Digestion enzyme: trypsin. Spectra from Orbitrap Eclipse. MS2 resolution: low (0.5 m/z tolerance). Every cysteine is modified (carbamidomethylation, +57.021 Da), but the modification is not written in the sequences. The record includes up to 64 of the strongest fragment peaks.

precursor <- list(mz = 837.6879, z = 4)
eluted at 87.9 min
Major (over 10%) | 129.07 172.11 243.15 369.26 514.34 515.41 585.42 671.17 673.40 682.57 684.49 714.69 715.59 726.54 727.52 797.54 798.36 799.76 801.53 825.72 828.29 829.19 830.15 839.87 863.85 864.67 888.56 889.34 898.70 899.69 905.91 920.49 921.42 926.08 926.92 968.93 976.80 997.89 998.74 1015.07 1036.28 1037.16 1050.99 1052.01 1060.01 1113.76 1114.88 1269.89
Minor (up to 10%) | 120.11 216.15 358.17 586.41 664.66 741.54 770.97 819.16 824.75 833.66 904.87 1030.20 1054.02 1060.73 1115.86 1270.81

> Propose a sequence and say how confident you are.
GNADSQLM(ox)NTAKDFLAGGISAGVSKTIVAPIER, firm

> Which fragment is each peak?
immonium F = 120.11, b2 = 172.11, b3 = 243.15, b4 = 358.17, y4 = 514.34, y5 = 585.42, y13++ = 671.17, y6 = 684.49, y14++ = 714.69, y7 = 797.54, y16++ = 799.76, y24+++ = 801.53, y17-H2O++ = 819.16, y17++ = 828.29, y18++ = 863.85, y8 = 898.70, y19++ = 920.49, y28+++ = 968.93, y29+++ = 997.89, y30+++ = 1036.28, y10 = 1113.76, y12 = 1269.89, y12 iso1 = 1270.81

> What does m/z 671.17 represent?
What appears at m/z 671.17 is y13++, namely the last 13 residues (AGVSKTIVAPIER), charge 2+.

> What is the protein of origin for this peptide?
ADP/ATP translocase (TGME49_249900, A0A125YLS6), residues 15 to 47.